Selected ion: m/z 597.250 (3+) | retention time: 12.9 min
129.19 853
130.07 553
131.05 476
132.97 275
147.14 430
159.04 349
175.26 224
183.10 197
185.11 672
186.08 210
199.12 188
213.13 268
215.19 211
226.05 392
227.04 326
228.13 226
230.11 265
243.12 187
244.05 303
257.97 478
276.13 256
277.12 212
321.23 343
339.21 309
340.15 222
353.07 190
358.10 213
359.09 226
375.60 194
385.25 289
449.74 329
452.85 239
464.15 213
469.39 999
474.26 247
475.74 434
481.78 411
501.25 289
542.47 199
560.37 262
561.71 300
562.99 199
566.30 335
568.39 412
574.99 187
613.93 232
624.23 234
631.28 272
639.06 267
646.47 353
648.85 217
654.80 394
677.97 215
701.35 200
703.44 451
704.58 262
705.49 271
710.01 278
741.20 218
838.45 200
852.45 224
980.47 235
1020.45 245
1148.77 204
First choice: (-17.03)-QDGTPC(+57.02)KDEAHC(+57.02)FNK [very high, 99%]
Molecular formula: C73H108N22O27S2; Calculated monoisotopic mass: 1788.7196 Da; Intensity explained: 29%; Bond coverage: 8 of 14; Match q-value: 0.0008; Source protein: ADAM metallopeptidase domain 30 (ADAM30, A0A8D1Z248); Position in protein: 486-500; Species: Sus scrofa; Order not shown by the fragments: D2-T4, D8-A10, C12-N14
Identified fragments: 129.19 -> y1-H2O | 147.14 -> y1 | 199.12 -> a2 | 243.12 -> y2-H2O | 385.25 -> b4 | 464.15 -> b5-H2O | 469.39 -> y11 3+ | 560.37 -> y14 3+ | 568.39 -> y4 | 574.99 -> y9 2+ | 624.23 -> b6-H2O | 654.80 -> y10 2+ | 703.44 -> y11 2+ | 705.49 -> y5 | 1020.45 -> y8

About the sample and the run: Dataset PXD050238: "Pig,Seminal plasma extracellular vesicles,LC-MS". Material from Sus scrofa domesticus was analysed. Recorded for this sample: strain: Yorkshire; material: seminal plasma extracellular vesicles; extract: ultracentrifugation-isolated vesicles, urea lysis, FASP trypsin digest. The digesting enzyme was trypsin. Tandem mass spectra were obtained on Orbitrap Fusion by means of HCD fragmentation. Fragment masses are of low resolution, good to about 0.5 m/z.